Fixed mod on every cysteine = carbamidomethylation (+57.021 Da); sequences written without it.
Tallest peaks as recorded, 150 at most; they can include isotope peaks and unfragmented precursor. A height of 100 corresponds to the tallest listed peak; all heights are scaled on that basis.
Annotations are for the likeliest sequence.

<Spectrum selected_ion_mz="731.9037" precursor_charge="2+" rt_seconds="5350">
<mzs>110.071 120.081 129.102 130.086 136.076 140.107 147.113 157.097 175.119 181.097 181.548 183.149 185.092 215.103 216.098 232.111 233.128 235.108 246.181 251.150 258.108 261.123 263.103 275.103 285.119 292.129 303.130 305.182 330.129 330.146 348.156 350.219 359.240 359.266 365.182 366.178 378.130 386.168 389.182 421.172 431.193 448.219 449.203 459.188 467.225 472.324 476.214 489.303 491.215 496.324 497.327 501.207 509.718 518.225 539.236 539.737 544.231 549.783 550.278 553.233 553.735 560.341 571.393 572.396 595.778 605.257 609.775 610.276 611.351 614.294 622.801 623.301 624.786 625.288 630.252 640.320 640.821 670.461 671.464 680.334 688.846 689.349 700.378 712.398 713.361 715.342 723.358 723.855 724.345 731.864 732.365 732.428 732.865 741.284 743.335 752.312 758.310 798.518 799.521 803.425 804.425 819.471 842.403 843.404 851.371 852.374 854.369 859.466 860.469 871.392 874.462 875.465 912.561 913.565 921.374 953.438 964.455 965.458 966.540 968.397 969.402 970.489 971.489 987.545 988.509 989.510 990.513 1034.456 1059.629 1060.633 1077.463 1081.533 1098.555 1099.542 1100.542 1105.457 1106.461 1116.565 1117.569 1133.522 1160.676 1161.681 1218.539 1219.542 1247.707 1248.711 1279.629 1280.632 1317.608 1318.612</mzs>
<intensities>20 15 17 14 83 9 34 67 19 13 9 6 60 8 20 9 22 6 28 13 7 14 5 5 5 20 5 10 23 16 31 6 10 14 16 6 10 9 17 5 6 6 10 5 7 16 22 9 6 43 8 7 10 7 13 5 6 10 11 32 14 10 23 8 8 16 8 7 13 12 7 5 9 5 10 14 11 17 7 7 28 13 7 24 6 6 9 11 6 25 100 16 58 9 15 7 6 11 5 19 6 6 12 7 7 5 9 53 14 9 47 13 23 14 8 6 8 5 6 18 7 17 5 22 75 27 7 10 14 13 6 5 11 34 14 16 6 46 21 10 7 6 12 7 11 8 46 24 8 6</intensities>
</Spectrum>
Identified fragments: y(1) 175.119; y(2) 359.240; y(3) 472.324; y(4) 571.393; y(5) 670.461; y(6) 798.518; y(7) 912.561; y(8) 1059.629; y(9) 1160.676; y(10) 1247.707; b(2) 216.098; b(3) 303.130; b(3)-H2O 285.119; b(4)-H2O 386.168; imm F 120.081; y(4) M+1 572.396; y(5) M+1 671.464; y(6) M+1 799.521; y(7) M+1 913.565; y(8) M+1 1060.633; y(9) M+1 1161.681; y(10) M+1 1248.711
Matches: {"TNSTFNQVVLK[Propionyl]R": 0.40, "none of these": 0.60}
Measured neutral mass: 1461.793 Da

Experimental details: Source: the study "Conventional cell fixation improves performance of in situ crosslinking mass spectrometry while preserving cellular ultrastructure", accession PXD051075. Species listed for the study: Escherichia coli and Homo sapiens. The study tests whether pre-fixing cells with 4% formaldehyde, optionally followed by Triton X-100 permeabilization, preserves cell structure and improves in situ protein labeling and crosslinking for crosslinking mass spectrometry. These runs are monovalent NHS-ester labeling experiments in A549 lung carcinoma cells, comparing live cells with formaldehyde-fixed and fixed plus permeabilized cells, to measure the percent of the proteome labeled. Conditions of this sample: strain: A549; material: cells; treatment: 4% formaldehyde fixation; dose: 1 mM labeling reagent; time: 30 min labeling; medium: Ham's F-12K with 10% FBS. Digest: trypsin. MS instrument: Orbitrap Eclipse | fragmentation: HCD.